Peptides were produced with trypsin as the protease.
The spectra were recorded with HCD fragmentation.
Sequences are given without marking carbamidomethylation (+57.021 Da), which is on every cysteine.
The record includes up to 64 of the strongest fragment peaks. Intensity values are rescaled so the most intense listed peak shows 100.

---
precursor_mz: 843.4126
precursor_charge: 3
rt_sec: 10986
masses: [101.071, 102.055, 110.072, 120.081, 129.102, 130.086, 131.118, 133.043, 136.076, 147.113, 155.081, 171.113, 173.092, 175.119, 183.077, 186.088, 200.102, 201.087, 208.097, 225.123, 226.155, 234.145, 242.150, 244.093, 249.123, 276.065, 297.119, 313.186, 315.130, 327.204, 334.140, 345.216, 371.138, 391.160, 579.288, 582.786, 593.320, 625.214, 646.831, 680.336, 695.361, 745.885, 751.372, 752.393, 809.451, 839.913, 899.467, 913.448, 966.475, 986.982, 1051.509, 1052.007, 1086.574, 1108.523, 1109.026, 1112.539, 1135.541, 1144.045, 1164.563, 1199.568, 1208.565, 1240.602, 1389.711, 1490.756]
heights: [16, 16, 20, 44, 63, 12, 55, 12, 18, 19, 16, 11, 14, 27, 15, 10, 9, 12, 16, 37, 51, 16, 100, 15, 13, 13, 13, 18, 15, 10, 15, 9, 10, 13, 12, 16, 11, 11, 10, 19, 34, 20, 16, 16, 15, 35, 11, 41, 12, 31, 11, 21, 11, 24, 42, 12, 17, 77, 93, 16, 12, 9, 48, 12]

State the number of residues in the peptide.
23 amino acid residues.

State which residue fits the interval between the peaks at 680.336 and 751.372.
Gap: 71.036 | Match: alanine (A) | Residue mass: 71.037

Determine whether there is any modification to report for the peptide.
No reportable modification.

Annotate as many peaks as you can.
101.071 is immonium Q, 102.055 is immonium E, 120.081 is immonium F, 155.081 is int. AT-H2O, 173.092 is int. AT, 175.119 is y1, 183.077 is int. AE-H2O, 186.088 is int. AN, 200.102 is int. QA, 201.087 is int. AE, 225.123 is b2-NH3, 226.155 is int. PK, 242.150 is b2, 244.093 is int. NE, 297.119 is int. ANE-H2O, 313.186 is b3, 315.130 is int. ANE, 327.204 is int. TPK, 391.160 is int. NEF, 579.288 is y5, 582.786 is y11++, 646.831 is y12++, 680.336 is y6, 695.361 is y13++, 745.885 is y14++, 751.372 is y7, 839.913 is y16++, 913.448 is y17++, 986.982 is y18++, 1051.509 is y19++, 1052.007 is y19++ iso1, 1108.523 is y20++, 1109.026 is y20++ iso1, 1144.045 is y21++, 1164.563 is y11, 1199.568 is y22-NH3++, 1389.711 is y13, 1490.756 is y14

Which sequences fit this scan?
IQANEFFGMTPKPTSQATGFAER
Confidence: 99%